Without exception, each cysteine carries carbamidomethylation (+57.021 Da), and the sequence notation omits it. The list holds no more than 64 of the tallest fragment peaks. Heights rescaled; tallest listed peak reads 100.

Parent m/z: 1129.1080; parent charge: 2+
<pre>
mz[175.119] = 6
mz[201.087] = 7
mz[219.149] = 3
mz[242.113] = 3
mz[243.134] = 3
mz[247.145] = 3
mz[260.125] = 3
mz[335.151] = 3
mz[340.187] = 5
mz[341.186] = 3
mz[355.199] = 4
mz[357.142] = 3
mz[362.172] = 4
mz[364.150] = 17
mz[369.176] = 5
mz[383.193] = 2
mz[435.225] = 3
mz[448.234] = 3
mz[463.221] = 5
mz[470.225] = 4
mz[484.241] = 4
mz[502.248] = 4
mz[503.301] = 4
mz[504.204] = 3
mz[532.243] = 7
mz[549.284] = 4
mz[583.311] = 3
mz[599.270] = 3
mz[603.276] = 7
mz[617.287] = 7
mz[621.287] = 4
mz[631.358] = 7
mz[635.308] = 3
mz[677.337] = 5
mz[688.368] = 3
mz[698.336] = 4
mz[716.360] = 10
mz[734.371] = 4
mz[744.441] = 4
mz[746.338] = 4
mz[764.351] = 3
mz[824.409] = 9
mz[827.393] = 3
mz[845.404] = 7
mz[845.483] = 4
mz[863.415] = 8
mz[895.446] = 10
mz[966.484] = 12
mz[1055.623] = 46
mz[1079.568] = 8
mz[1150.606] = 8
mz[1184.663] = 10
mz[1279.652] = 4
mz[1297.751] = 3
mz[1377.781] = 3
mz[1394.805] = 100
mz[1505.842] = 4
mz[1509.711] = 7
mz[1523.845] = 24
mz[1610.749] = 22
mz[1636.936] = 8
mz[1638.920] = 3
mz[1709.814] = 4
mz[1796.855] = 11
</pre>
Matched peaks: 175.119 (y1); 503.301 (y4); 631.358 (y5); 744.441 (y6); 845.483 (y7); 1055.623 (y9); 1184.663 (y10); 1297.751 (y11); 1394.805 (y12); 1523.845 (y13); 1636.936 (y14); 1079.568 (y19(2+)); 247.145 (b2); 362.172 (b3); 463.221 (b4); 621.287 (b6); 734.371 (b7); 863.415 (b8); 1377.781 (y12-17); 1505.842 (y13-18); 603.276 (b6-18); 716.360 (b7-18); 845.404 (b8-18); 219.149 (a2); 435.225 (a4); 242.113 (internal-TGT-18); 243.134 (internal-LE); 260.125 (internal-TGT); 340.187 (internal-LEP)
Candidate sequences:
  VFDTGTLEPLEPITIQSQIR: 99%
Mods: none | Calculated mass: 2256.2002 Da | Precursor mass error: +0.6 ppm | Matched intensity: 60% | Source protein: ATP-binding protein (Pden_2566, A1B559) | Protein's organism: Paracoccus denitrificans
Probable co-eluting peptide: AEYVSVTDDEALAAFQTLCR (2+, m/z 1130.04): 201.087 (b2); 335.151 (y2); 364.150 (b3); 448.234 (y3); 549.284 (y4); 677.337 (y5); 824.409 (y6); 895.446 (y7); 966.484 (y8); 1150.606 (y10); 1279.652 (y11); 1509.711 (y13); 1610.749 (y14); 1709.814 (y15); 1796.855 (y16)

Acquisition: Species: Paracoccus denitrificans PD1222. Sample details: strain: PD1222; material: cells; time: mid-exponential phase; extract: SDS lysate, tryptic peptides (SP3). The peptides come from proteins digested with trypsin. The data come from Q Exactive.